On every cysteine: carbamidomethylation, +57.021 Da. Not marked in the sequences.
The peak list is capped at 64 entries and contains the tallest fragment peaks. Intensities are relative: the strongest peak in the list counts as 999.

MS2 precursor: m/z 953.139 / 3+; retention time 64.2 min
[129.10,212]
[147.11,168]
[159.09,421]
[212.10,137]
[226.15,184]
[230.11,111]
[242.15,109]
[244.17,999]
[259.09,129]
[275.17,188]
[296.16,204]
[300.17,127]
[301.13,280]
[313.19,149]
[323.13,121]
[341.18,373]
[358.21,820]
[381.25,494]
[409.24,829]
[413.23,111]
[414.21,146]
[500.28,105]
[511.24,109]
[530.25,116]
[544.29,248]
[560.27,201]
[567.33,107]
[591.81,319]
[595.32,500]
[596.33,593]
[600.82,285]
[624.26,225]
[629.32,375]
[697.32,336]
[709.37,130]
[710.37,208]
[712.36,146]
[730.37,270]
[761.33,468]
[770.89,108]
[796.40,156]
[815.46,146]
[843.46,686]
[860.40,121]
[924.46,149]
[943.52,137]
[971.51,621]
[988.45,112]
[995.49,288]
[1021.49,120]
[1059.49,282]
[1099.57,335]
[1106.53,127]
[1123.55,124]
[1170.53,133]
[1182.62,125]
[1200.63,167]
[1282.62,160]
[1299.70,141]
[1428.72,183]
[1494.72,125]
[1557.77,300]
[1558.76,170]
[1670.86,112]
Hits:
* TRELETLQQTVEELQAQVHSM[Oxidation]DGAK: 99%
Explained intensity: 56% | Bond coverage: 18 of 24 | Precursor neutral mass: 2856.395 Da | Order not fixed by the main ion series: T1-L4, S20-D22, G23-A24
Peak assignments:
| m/z | ion |
|---|---|
| 129.10 | y1-H2O |
| 147.11 | y1 |
| 212.10 | int. QT-H2O |
| 230.11 | int. QT |
| 242.15 | int. LQ |
| 259.09 | int. EE |
| 275.17 | y3 |
| 313.19 | int. LQA |
| 413.23 | b7-H2O++ |
| 500.28 | b4 |
| 530.25 | y10++ |
| 560.27 | y6-CH4SO |
| 591.81 | b10-H2O++ |
| 600.82 | b10++ |
| 624.26 | y6 |
| 629.32 | b5 |
| 697.32 | y7-CH4SO |
| 712.36 | b6-H2O |
| 730.37 | b6 |
| 761.33 | y7 |
| 770.89 | b13-NH3++ |
| 796.40 | y8-CH4SO |
| 815.46 | a7 |
| 843.46 | b7 |
| 860.40 | y8 |
| 924.46 | y9-CH4SO |
| 943.52 | a8 |
| 971.51 | b8 |
| 988.45 | y9 |
| 995.49 | y10-CH4SO |
| 1059.49 | y10 |
| 1099.57 | b9 |
| 1106.53 | y20-NH3++ |
| 1123.55 | y11-CH4SO |
| 1170.53 | y11-NH3 |
| 1182.62 | b10-H2O |
| 1200.63 | b10 |
| 1282.62 | y12-H2O |
| 1299.70 | b11 |
| 1428.72 | b12 |
| 1494.72 | y14-CH4SO |
| 1557.77 | b13 |
| 1670.86 | b14 |

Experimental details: The sample material stems from Homo sapiens. The sample: clinical group: histologically normal; time: fetal; material: ovary; extract: basic reversed-phase peptide fractionation; method: basic reversed-phase fractionation, LTQ Orbitrap Elite; fraction: 15. Enzymatic digestion was performed using trypsin. The peptide ions were fragmented by HCD.